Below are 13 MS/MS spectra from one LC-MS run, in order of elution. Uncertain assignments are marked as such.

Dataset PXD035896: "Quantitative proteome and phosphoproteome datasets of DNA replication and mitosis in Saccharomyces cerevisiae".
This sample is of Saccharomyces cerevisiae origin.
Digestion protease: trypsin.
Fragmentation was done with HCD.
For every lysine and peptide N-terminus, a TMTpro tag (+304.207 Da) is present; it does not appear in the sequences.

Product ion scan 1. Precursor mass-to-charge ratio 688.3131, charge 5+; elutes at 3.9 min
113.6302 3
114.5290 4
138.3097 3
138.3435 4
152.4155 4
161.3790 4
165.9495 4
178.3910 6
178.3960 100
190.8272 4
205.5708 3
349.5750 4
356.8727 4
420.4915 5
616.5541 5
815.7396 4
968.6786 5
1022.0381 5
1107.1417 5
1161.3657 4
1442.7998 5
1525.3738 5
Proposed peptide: none found

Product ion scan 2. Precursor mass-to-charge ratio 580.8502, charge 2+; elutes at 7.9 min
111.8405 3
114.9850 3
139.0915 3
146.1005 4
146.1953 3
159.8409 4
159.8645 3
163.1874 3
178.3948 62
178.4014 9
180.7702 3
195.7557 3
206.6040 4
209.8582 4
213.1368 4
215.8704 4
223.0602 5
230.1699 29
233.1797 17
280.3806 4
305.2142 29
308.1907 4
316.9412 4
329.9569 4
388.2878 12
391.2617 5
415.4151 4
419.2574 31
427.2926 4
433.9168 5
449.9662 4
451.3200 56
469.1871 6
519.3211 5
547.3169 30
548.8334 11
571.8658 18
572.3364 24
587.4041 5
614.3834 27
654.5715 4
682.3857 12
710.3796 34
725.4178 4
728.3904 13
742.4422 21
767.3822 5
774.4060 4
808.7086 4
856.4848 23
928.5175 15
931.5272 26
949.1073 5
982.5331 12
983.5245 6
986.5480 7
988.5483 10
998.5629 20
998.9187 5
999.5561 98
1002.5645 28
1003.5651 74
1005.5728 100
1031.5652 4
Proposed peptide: not identified

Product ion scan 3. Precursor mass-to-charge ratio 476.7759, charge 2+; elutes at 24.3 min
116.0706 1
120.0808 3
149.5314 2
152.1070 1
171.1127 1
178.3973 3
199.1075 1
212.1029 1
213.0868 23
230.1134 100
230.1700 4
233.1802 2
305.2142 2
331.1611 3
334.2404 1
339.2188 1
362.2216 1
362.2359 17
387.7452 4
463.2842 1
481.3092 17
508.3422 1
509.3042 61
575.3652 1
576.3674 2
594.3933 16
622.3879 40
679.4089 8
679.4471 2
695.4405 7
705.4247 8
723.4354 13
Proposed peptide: unidentified

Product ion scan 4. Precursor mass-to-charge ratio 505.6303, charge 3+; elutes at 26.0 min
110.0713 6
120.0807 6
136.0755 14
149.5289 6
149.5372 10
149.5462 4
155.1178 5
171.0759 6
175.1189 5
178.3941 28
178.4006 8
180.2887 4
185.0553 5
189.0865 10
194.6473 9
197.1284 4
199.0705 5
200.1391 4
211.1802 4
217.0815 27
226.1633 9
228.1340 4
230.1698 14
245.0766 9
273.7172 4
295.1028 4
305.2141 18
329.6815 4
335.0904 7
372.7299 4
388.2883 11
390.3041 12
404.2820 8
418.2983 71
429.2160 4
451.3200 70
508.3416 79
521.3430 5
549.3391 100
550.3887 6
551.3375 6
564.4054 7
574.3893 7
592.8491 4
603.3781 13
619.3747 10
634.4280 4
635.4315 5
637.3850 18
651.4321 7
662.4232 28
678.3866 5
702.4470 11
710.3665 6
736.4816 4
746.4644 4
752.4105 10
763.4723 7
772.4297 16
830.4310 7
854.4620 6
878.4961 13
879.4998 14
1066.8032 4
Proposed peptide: IMITDEGK [0.95]
Modified residues: only the fixed ones | Precursor error: +1.3 ppm | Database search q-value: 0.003 | From protein: Protein MPE1 (MPE1, P35728) | Organism: Saccharomyces cerevisiae
Explained peaks: 189.0865 -> int(TD-CO) | 199.0705 -> int(TD-H2O) | 217.0815 -> int(TD) | 226.1633 -> y1(2+) | 245.0766 -> int(DE) | 305.2141 -> cleaved tag | 390.3041 -> a1 | 418.2983 -> b1 | 451.3200 -> y1 | 508.3416 -> y2 | 521.3430 -> a2 | 549.3391 -> b2 | 619.3747 -> y3-H2O | 634.4280 -> a3 | 637.3850 -> y3 | 662.4232 -> b3 | 752.4105 -> y4 | 763.4723 -> b4 | 878.4961 -> b5 | 879.4998 -> b5 13C

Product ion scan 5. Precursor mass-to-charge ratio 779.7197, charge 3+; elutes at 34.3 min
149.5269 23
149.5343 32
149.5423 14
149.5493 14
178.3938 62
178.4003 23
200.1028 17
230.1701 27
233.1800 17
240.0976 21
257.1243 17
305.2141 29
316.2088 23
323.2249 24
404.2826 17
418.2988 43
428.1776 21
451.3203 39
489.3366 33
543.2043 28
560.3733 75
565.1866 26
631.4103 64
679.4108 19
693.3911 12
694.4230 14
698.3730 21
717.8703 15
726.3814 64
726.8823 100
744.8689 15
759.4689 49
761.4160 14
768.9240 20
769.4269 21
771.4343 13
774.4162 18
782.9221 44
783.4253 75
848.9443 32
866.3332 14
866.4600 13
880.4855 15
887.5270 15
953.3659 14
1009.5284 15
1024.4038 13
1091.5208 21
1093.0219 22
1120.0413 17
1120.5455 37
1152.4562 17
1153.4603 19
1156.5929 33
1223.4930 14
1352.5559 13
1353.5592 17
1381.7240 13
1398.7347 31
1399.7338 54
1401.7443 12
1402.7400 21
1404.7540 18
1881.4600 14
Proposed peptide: no peptide assigned

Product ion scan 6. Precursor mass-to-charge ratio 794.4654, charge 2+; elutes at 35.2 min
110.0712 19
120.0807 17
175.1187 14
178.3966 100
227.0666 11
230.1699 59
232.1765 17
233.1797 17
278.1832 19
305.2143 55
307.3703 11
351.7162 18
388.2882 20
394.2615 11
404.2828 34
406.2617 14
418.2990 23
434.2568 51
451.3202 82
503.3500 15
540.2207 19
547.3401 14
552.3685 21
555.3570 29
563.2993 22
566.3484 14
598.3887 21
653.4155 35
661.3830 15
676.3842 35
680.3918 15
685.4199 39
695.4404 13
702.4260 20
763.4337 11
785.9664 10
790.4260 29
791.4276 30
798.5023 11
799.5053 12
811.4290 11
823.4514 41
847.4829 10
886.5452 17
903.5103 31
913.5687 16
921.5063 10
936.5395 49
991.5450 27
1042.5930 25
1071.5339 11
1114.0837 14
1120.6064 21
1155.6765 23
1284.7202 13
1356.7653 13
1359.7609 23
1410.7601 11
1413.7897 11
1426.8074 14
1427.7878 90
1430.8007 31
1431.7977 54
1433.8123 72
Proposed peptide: EINELSFK [0.95]
Modified residues: only the fixed ones | Precursor error: -0.2 ppm | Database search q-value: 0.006 | From protein: Assembly-complementing factor 4 (ACF4, P47129) | Organism: Saccharomyces cerevisiae
Explained peaks: 120.0807 -> F immonium | 305.2143 -> cleaved tag | 406.2617 -> a1 | 434.2568 -> b1 | 451.3202 -> y1 | 547.3401 -> b2 | 598.3887 -> y2 | 661.3830 -> b3 | 685.4199 -> y3 | 790.4260 -> b4 | 798.5023 -> y4 | 903.5103 -> b5
Likely also present: EEIFITTK (2+), giving 552.3685 -> y2 | 563.2993 -> b2 | 653.4155 -> y3 | 676.3842 -> b3 | 823.4514 -> b4 | 913.5687 -> y5 | 936.5395 -> b5

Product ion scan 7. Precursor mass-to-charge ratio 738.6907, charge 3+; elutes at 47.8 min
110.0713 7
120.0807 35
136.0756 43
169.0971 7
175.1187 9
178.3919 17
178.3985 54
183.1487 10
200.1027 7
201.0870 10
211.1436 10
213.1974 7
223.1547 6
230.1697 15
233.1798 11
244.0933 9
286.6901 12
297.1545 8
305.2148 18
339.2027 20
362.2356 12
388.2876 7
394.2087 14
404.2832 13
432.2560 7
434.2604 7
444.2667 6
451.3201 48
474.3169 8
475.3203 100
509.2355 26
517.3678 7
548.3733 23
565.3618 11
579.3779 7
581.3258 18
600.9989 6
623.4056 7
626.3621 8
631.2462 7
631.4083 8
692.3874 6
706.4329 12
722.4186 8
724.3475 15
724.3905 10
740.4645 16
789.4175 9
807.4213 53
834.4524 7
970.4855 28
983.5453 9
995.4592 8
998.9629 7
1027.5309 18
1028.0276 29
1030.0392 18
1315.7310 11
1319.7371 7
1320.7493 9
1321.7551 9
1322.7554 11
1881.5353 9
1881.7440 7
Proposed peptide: no reliable match

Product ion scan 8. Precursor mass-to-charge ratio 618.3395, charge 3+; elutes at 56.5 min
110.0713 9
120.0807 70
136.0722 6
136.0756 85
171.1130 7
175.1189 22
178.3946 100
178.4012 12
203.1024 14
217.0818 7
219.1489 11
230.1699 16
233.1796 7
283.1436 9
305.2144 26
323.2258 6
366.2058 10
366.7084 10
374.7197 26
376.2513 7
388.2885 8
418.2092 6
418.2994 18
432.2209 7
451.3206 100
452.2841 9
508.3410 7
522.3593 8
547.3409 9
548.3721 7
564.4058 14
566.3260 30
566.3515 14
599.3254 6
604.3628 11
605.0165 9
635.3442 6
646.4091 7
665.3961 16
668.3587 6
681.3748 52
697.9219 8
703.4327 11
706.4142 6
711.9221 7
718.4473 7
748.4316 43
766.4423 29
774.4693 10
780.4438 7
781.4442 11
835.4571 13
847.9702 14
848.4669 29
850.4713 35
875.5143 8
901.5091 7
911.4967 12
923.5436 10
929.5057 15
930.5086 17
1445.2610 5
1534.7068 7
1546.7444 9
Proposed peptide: no reliable match

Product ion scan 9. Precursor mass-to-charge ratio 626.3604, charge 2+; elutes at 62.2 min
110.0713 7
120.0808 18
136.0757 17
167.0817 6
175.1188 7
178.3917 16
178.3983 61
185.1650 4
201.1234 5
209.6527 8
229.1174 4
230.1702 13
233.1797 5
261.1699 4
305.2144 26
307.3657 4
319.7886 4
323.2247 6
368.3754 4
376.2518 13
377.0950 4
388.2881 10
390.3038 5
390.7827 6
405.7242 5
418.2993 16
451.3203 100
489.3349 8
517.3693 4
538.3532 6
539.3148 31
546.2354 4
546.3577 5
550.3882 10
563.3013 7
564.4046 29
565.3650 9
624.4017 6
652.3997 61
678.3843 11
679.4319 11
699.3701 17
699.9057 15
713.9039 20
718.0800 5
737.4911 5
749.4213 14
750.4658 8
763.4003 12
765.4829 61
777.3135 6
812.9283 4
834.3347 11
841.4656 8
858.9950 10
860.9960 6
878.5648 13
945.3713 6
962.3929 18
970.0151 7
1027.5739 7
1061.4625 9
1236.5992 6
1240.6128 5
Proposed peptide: none found

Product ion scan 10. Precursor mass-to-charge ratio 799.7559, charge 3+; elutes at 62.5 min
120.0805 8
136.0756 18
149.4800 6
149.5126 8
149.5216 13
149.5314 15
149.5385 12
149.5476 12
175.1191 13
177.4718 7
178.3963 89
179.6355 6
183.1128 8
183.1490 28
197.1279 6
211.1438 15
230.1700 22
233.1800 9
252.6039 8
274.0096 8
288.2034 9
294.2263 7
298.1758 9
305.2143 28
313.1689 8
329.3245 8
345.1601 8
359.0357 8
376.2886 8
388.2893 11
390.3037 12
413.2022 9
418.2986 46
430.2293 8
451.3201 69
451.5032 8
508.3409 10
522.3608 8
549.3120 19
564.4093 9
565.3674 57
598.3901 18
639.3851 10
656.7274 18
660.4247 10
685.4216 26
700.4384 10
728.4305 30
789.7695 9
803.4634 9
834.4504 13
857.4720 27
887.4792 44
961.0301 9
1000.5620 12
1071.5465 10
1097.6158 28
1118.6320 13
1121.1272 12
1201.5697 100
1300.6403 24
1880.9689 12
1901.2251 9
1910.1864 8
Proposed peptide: LFYENDDVPLSDSFK [0.99]
Modified residues: only the fixed ones | Precursor error: +2.6 ppm | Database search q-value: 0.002 | From protein: ATP-dependent helicase ULS1 (ULS1, Q08562) | Organism: Saccharomyces cerevisiae
Explained peaks: 120.0805 -> F immonium | 136.0756 -> Y immonium | 183.1490 -> int(PL-CO) | 197.1279 -> int(VP) | 211.1438 -> int(PL) | 298.1758 -> int(PLS) | 305.2143 -> cleaved tag | 390.3037 -> a1 | 413.2022 -> int(PLSD) | 418.2986 -> b1 | 451.3201 -> y1 | 549.3120 -> y7(2+) | 565.3674 -> b2 | 598.3901 -> y2 | 685.4216 -> y3 | 700.4384 -> a3 | 728.4305 -> b3 | 857.4720 -> b4 | 887.4792 -> y5 | 1000.5620 -> y6 | 1097.6158 -> y7 | 1201.5697 -> b7 | 1300.6403 -> b8

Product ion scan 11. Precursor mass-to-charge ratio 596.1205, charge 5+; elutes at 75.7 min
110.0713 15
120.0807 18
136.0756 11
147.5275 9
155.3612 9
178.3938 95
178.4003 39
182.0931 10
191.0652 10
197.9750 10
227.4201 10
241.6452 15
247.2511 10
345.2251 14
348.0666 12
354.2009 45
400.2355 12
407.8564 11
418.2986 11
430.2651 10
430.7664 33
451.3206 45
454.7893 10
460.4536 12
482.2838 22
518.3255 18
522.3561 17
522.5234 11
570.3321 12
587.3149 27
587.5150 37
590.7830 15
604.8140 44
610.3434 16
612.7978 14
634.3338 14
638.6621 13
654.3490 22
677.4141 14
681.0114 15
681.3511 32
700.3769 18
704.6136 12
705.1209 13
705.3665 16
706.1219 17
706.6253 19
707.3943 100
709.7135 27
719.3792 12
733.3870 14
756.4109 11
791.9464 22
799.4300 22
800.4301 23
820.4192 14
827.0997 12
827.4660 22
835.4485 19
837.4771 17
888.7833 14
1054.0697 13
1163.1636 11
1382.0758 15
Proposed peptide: unknown

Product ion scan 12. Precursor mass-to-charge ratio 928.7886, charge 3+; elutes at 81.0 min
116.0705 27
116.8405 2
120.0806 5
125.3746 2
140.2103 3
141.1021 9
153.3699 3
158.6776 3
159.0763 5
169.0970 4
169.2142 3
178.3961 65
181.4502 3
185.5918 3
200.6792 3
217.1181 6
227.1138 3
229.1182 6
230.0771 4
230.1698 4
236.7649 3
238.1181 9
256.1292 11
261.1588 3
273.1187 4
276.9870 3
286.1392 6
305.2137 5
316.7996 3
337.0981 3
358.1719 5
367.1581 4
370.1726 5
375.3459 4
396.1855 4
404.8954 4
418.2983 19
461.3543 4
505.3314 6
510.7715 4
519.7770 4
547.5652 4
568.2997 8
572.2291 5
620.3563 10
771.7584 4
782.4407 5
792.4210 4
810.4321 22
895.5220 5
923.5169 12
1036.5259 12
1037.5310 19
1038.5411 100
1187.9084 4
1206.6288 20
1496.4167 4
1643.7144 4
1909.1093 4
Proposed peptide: no peptide assigned

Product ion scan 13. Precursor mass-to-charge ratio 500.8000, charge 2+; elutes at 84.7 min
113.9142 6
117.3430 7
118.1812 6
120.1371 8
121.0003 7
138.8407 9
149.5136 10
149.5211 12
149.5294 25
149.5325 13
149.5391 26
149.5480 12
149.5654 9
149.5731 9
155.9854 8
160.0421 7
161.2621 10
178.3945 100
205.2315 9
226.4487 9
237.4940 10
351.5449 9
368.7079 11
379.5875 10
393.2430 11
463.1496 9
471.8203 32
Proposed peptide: unassigned